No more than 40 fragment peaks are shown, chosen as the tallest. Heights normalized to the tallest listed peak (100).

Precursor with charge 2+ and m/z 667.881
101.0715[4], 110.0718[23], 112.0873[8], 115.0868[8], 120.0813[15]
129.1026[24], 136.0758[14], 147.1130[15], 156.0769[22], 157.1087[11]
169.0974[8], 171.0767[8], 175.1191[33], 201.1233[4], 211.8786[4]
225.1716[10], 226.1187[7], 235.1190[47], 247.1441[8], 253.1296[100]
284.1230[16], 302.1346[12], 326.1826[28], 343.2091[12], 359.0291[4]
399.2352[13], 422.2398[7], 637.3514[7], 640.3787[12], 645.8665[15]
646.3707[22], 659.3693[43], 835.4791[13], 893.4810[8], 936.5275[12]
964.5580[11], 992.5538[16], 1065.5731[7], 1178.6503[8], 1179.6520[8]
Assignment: RLETPAPQVPAR - 99%
Calculated mass: 1333.7466 Da
Intensity explained: 37%
Cleavages seen: 7 of 11
Protein: ProSAAS (PCSK1N, Q9UHG2)
Residues: 244-255
Precursor neutral mass: 1333.747 Da
Stretches of unproven order: P5-Q8, P10-A11
Fragment annotation:
101.0715[4] Q immonium, 110.0718[23] ?, 112.0873[8] R-NH3 immonium, 115.0868[8] ?, 120.0813[15] ?
129.1026[24] ?, 136.0758[14] ?, 147.1130[15] ?, 156.0769[22] ?, 157.1087[11] y1-H2O+
169.0974[8] ?, 171.0767[8] ?, 175.1191[33] y1+, 201.1233[4] ?, 211.8786[4] ?
225.1716[10] ?, 226.1187[7] ?, 235.1190[47] ?, 247.1441[8] ?, 253.1296[100] ?
284.1230[16] ?, 302.1346[12] ?, 326.1826[28] y3-NH3+, 343.2091[12] y3+, 359.0291[4] ?
399.2352[13] b3+, 422.2398[7] internal PQVP, 637.3514[7] ?, 640.3787[12] ?, 645.8665[15] ?
646.3707[22] ?, 659.3693[43] p-NH3++, 835.4791[13] y8+, 893.4810[8] b8+, 936.5275[12] y9+
964.5580[11] a9+, 992.5538[16] b9+, 1065.5731[7] y10+, 1178.6503[8] y11+, 1179.6520[8] y11+ M+1

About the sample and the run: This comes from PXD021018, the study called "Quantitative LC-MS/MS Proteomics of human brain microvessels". This one is from Homo sapiens. Sample details: material: brain microvessels; extract: tryptic peptides (FASP). The peptides result from digestion with trypsin. Which instrument and fragmentation? Q Exactive HF and HCD.